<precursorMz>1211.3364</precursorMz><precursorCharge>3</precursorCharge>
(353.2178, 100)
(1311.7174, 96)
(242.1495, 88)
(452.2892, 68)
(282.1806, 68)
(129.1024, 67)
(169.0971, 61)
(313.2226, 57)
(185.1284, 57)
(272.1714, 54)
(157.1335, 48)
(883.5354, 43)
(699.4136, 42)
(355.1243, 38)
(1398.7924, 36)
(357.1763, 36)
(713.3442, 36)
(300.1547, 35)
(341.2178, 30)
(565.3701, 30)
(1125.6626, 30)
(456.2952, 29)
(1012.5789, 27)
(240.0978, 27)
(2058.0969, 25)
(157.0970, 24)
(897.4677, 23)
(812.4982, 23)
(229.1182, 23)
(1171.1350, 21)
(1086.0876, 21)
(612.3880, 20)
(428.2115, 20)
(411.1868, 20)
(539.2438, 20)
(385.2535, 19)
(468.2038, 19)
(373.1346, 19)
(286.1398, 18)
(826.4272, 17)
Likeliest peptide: ALGVEQDLALPAIAVIGDQSSGKSSVLEALSGVALPR (prob. 99%)
Chemical formula: C159H271N43O53; Precursor error: +1.1 ppm; Explained intensity: 94%; Bond coverage: 20 of 36; Neutral mass: 3630.987 Da; Order taken from the database: A1-L2, E5-D7, P11-I13, A14-V15, G17-K23, S24-V26, G32-V33, P36-R37
Fragment matches:
mz,ion
129.1024,int. GV-CO
157.0970,int. GV
157.1335,a2+
169.0971,int. PA
185.1284,b2+
229.1182,int. VE
242.1495,b3+
272.1714,y2+
282.1806,int. ALP
286.1398,int. GVE
300.1547,int. DLA
313.2226,a4+
341.2178,b4+
353.2178,int. ALPA
355.1243,int. EQD-H2O
357.1763,int. VEQ
373.1346,int. EQD
385.2535,y3+
428.2115,int. QDLA
452.2892,int. PAIAV
456.2952,y4+
565.3701,int. PAIAVI
612.3880,y6+
699.4136,y7+
713.3442,b7+
812.4982,y8+
826.4272,b8+
883.5354,y9+
897.4677,b9+
1012.5789,y10+
1086.0876,y22++
1125.6626,y11+
1171.1350,y24++
1311.7174,y27++
1398.7924,y14+
2058.0969,y21+

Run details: Source organism: Homo sapiens. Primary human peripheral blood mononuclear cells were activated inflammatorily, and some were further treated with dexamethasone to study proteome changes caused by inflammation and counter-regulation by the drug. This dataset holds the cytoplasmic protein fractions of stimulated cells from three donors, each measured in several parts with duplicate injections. Experimental condition: material: peripheral blood mononuclear cells; treatment: inflammatory stimulation; extract: cytoplasmic protein fraction; method: Q Exactive, shotgun LC-MS/MS. The digest was prepared with trypsin. Fragmentation = HCD.